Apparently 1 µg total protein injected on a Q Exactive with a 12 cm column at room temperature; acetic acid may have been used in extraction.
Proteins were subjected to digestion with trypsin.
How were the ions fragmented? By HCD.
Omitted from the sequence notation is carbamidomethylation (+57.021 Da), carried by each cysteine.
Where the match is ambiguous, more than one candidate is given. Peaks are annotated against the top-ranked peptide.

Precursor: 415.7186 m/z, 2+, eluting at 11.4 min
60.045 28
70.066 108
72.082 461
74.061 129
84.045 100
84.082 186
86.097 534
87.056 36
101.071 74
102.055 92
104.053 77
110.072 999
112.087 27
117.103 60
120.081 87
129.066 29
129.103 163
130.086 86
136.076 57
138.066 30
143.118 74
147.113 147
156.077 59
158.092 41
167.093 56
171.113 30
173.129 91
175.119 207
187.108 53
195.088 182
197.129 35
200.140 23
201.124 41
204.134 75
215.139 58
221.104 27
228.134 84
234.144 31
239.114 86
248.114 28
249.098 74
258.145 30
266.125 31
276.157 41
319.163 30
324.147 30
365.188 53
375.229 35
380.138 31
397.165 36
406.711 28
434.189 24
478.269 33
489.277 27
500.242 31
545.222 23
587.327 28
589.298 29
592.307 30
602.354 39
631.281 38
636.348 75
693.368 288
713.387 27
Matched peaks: 175.119 y1+, 489.277 y4+, 636.348 y5+, 693.368 y6+, 195.088 b2+, 158.092 y1-NH3+, 324.147 b3-H2O+, 167.093 a2+, 406.711 parent-H2O++, 173.129 internal-SI-CO, 201.124 internal-SI, 60.045 immonium S, 86.097 immonium L/I, 87.056 immonium N, 110.072 immonium H, 112.087 immonium R-NH3, 120.081 immonium F
Proposed peptides:
  HGFNSIR | 0.99
Mods: none
Calculated monoisotopic mass: 829.4195 Da
Intensity explained: 47%
Neutral mass: 829.423 Da